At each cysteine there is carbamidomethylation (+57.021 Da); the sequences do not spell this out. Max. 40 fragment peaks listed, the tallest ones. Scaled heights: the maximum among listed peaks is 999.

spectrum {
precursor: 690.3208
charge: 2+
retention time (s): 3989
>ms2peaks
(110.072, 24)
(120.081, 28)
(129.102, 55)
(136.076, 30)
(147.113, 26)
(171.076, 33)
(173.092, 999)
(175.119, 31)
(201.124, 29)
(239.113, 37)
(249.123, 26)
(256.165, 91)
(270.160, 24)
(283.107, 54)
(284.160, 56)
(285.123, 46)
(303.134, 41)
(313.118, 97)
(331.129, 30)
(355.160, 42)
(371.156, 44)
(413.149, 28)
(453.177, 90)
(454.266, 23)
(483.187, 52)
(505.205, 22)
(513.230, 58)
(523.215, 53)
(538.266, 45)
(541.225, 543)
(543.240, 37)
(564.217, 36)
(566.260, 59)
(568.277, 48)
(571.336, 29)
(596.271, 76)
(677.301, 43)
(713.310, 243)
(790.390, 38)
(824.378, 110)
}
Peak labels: [(120.081, "F immonium"), (175.119, "y1"), (249.123, "a2"), (564.217, "y4"), (677.301, "y5"), (790.390, "y6")]
Peptide candidates:
* EFGQQLLDNCR 90%
Mods: only the fixed ones | Elemental formula: C57H90N18O20S | Theoretical neutral mass: 1378.6299 Da | Intensity explained: 6% | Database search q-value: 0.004 | Protein match: Fatty acid synthase subunit alpha (A0A0F7SEZ3) | Location: 663-673 | Species: Phaffia rhodozyma | Observed mass: 1378.627 Da

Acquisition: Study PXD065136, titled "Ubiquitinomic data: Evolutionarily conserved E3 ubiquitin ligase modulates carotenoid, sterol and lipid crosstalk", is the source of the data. The sample is from Phaffia rhodozyma. Sample details: strain: CBS 6938; genotype: wild type; material: cells; time: 12 h culture; extract: K-ε-GG ubiquitin remnant peptide enrichment. Cleaved with trypsin. The fragmentation method was HCD, and the measurements were made on Q Exactive HF-X.